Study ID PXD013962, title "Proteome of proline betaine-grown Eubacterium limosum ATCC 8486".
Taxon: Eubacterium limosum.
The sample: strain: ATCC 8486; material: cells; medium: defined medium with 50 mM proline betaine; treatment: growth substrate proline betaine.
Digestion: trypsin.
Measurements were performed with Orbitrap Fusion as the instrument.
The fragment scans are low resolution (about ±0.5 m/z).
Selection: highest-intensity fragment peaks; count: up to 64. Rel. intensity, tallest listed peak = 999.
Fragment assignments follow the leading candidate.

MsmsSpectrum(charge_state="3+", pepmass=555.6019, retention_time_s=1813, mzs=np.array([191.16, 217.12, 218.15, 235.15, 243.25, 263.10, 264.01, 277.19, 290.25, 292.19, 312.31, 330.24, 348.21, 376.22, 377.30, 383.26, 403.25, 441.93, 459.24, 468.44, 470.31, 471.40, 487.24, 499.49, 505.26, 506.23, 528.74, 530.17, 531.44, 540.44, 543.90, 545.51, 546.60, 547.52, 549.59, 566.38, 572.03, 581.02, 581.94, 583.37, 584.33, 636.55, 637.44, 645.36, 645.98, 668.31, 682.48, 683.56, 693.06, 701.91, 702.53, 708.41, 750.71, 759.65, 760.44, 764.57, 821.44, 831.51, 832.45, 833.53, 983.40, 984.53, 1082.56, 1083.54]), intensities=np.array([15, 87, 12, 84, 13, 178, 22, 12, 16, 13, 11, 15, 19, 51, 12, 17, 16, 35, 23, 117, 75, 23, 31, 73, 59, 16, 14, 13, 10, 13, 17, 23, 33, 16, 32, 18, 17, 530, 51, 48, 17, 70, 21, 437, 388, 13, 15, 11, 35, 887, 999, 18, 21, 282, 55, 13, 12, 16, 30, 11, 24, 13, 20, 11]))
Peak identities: 470.31 is y4; 583.37 is y5; 441.93 is y8 2+; 499.49 is y9 2+; 581.02 is y10 2+; 645.36 is y11 2+; 701.91 is y12 2+; 468.44 is y12 3+; 759.65 is y13 2+; 263.10 is b2; 376.22 is b3; 505.26 is b4; 983.40 is b8; 1082.56 is b9; 693.06 is y12-H2O 2+; 487.24 is b4-H2O; 235.15 is a2; 549.59 is precursor-H2O 3+; 377.30 is b3 13C; 471.40 is y4 13C; 506.23 is b4 13C; 584.33 is y5 13C; 984.53 is b8 13C; 1083.54 is b9 13C
ID: FDIEYDAEVISAHR [99%]
Calculated mass: 1663.7842 Da | Mass error: -0.2 ppm | Matched intensity: 58% | Bond coverage: 9 of 13 | Protein match: N5-carboxyaminoimidazole ribonucleotide mutase (purE, A0A0U3EGU2) | Position in protein: 27-40 | Organism: Eubacterium limosum | Measured neutral mass: 1663.784 Da | Stretches of unproven order: A7-E8, S11-R14